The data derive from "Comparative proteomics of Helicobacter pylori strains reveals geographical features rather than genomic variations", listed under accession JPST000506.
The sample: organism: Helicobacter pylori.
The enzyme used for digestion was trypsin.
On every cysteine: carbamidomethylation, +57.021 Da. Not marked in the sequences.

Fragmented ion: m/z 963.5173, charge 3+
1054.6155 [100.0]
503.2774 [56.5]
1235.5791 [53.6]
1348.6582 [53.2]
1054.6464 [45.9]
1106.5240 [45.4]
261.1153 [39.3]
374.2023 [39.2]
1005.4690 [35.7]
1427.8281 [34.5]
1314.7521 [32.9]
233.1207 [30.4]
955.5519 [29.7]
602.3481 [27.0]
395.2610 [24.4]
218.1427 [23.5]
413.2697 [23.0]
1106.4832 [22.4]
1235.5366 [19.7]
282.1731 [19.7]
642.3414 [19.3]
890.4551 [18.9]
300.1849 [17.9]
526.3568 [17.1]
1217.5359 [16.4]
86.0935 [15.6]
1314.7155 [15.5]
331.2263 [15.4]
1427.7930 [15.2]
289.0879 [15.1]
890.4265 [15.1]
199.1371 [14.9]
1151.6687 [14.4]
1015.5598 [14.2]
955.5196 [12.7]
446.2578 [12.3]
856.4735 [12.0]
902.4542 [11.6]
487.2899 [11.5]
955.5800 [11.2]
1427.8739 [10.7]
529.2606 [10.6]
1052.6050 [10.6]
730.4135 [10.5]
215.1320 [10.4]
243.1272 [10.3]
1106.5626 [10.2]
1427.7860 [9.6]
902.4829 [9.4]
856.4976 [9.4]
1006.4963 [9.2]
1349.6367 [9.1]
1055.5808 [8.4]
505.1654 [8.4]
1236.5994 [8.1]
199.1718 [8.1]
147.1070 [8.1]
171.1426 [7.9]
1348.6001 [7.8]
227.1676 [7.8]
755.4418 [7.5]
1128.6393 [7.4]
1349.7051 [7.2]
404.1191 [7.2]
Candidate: VVTLIGKDEVPYLILETDCQVGDIAK
Confidence in the match: 0.99
Could also be: none
Precursor mass error: +1.7 ppm
Backbone bonds with an ion: 16 of 25
Order not shown by the fragments: V1-L4, G6-E9, D23-K26
Assignments:
| m/z | ion |
|---|---|
| 1054.6155 | b10 |
| 503.2774 | y5 |
| 1348.6582 | y12 |
| 1106.5240 | y10 |
| 1005.4690 | y9 |
| 1427.8281 | b13 |
| 955.5519 | b9 |
| 602.3481 | y6 |
| 395.2610 | b4-H2O |
| 413.2697 | b4 |
| 1235.5366 | y11 |
| 526.3568 | b5 |
| 1217.5359 | y11-H2O |
| 86.0935 | imm(L/I) |
| 1314.7155 | b12 |
| 890.4265 | y8 |
| 1151.6687 | b11 |
| 446.2578 | y4 |
| 487.2899 | internal PYLI |
| 730.4135 | y7 |